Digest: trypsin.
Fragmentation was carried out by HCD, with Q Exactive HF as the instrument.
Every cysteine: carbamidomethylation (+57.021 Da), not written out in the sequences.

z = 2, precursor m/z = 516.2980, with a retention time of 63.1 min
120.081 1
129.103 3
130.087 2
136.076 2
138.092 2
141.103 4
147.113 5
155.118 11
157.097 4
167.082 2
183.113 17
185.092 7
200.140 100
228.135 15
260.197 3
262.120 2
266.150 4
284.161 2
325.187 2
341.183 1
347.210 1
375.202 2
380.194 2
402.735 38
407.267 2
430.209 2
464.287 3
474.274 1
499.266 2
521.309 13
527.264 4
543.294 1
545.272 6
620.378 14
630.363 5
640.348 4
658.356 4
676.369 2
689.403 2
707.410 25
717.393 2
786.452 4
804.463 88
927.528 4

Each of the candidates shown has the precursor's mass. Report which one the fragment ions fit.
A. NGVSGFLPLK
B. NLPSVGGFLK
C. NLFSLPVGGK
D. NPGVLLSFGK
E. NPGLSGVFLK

The answer is NLPSVGGFLK, option B. b and y ions matched in the spectrum: 2 for A, 11 for B, 5 for C, 1 for D and 3 for E.

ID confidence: 99%
Fragment ions: y1 +K 147.113, y2 +L 260.197, y3 +F 407.267, y4 +G 464.287, y5 +G 521.309, y6 +V 620.378, y7 +S 707.410, y8 +P 804.463, y8++ 402.735, b2 +NL 228.135, b3 +P 325.187, y1-H2O 129.103, y1-NH3 130.087, y7-H2O 689.403, y8-H2O 786.452, a2 200.140, int. VG 157.097, int. PS-H2O 167.082, int. PS 185.092, int. GGF 262.120, int. PSV-H2O 266.150, int. PSV 284.161, int. PSVG 341.183, int. GGFL 375.202, int. PSVGGF 545.272, imm. F 120.081